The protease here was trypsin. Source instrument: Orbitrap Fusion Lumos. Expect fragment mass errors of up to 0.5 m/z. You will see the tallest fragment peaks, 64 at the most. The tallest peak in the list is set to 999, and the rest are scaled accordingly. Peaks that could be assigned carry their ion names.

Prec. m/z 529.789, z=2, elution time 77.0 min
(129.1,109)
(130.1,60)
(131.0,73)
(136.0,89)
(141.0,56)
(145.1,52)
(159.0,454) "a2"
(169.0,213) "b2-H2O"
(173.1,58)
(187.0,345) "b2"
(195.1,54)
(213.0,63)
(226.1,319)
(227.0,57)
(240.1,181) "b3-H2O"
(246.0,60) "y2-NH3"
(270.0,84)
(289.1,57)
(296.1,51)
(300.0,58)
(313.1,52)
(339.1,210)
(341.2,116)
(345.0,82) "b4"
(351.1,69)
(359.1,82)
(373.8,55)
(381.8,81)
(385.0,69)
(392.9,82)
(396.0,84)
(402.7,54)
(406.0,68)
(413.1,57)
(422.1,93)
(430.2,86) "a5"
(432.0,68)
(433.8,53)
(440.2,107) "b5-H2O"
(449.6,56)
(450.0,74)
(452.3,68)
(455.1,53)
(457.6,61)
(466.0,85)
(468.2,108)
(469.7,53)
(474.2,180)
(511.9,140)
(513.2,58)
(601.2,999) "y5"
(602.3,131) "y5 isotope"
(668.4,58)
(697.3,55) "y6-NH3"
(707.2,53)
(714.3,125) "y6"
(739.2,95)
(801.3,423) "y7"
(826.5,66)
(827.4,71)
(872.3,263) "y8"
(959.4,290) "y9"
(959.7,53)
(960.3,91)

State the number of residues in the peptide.
Residues: 10.

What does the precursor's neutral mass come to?
It comes to 1057.563 Da, via (m/z − 1.00728) × 2.

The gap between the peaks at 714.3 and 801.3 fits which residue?
The distance between the peaks is 87.0, which fits the residue mass of serine (S), 87.0.

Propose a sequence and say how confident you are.
VSASLPKLED
How sure: very high
Other contenders: none

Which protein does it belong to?
Argininosuccinate synthase (argG, Q0JY61), residues 432 to 441.

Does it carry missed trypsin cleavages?
It contains 1, located after K7.

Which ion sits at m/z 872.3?
The peak at m/z 872.3 is the ion y8, which here means the last 8 residues (ASLPKLED), charge 1+.

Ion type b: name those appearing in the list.
b2 and b4.